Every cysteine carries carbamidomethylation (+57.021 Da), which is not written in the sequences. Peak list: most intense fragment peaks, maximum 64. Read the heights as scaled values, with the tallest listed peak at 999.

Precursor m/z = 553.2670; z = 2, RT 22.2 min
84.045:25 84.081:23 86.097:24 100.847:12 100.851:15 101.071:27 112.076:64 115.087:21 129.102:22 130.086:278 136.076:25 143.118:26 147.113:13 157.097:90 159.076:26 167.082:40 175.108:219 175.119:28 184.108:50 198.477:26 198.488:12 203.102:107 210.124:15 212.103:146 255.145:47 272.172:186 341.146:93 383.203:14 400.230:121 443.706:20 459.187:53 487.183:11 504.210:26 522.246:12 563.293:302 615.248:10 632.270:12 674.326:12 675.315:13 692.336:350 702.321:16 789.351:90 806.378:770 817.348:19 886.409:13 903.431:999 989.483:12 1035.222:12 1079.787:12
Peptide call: TTPNEYQPR [99%]
Calculated mass: 1104.5200 Da
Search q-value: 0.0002
Source protein: Putative gelsolin (A0A3Q0KUI2)
Residues: 159-167
Taxon: Schistosoma mansoni
Observed mass: 1104.519 Da
Fragment ions: 175.119 = y1, 272.172 = y2, 400.230 = y3, 563.293 = y4, 692.336 = y5, 806.378 = y6, 903.431 = y7, 203.102 = b2, 255.145 = y2-NH3, 383.203 = y3-NH3, 674.326 = y5-H2O, 675.315 = y5-NH3, 789.351 = y6-NH3, 886.409 = y7-NH3, 443.706 = y7-NH3++, 175.108 = a2, 184.108 = internal PN-CO, 212.103 = internal PN, 341.146 = internal PNE, 504.210 = internal PNEY, 632.270 = internal PNEYQ, 84.045 = Imm-E-H2O, 101.071 = Imm-Q, 136.076 = Imm-Y

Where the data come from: The biological source of the sample is Schistosoma mansoni. Experimental condition: material: esophageal fragment; time: adult, 45 days after mouse infection. Proteins were proteolysed with trypsin.